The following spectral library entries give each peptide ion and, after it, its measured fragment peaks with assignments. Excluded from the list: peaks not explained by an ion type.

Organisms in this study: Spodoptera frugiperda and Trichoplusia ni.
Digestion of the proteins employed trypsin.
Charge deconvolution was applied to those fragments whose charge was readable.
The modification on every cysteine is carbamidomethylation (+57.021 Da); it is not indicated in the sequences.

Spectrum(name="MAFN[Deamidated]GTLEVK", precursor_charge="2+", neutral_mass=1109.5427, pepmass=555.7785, m_z=[120.081,129.102,130.086,147.113,175.090,203.085,228.170,246.181,274.103,344.183,350.155,357.213,375.224,387.188,401.203,488.306,589.358,646.378,743.393,744.371,761.404,908.472,979.508], int=[100.0,18.4,8.8,17.6,69.5,35.8,2.0,14.4,5.4,4.4,4.5,8.9,6.7,3.9,3.0,5.0,2.8,16.7,3.8,4.6,44.5,21.8,8.3], annotation=["immonium F","y1-H2O","y1-NH3","y1","a2","b2","y2-H2O","y2","internal N[Deamidated]GT","internal TLE","b3","y3-H2O","y3","internal N[Deamidated]GTL","internal GTLE","y4","y5","y6","y7-H2O","y7-NH3","y7","y8","y9"])
Probability correct: 99%